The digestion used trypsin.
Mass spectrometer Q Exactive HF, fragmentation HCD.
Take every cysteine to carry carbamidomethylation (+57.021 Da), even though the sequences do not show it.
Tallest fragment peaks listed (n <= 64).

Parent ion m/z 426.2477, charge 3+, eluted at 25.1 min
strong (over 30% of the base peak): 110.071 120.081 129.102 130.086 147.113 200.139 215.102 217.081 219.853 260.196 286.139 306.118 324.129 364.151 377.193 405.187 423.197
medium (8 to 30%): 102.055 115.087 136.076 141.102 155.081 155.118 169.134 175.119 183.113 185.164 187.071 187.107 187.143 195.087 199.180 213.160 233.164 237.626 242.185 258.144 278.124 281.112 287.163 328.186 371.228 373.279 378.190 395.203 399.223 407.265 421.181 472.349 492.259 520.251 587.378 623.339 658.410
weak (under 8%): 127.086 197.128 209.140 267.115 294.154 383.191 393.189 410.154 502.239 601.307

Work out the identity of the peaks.
147.113 y1 +K
260.196 y2 +I
373.279 y3 +L
187.143 y3^2
472.349 y4 +V
587.378 y5 +D
658.410 y6 +A
187.071 b2 +EG
324.129 b3 +H
423.197 b4 +V
520.251 b5 +P
129.102 y1-H2O
130.086 y1-NH3
242.185 y2-H2O
306.118 b3-H2O
405.187 b4-H2O
502.239 b5-H2O
601.307 b6-H2O
102.055 a1
395.203 a4
492.259 a5
169.134 int(VP-CO)
185.164 int(VL-CO)
187.107 int(DV-CO)
195.087 int(GH)
197.128 int(VP)
213.160 int(VL)
215.102 int(DV)
286.139 int(VAD)
294.154 int(GHV)
328.186 int(DVL)
383.191 int(PVAD)
399.223 int(ADVL)
110.071 imm H

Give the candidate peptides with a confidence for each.
EGHVPVADVLIK (99%)

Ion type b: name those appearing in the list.
b2, b3, b4 and b5.

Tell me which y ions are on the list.
y1, y2, y3, y4, y5 and y6.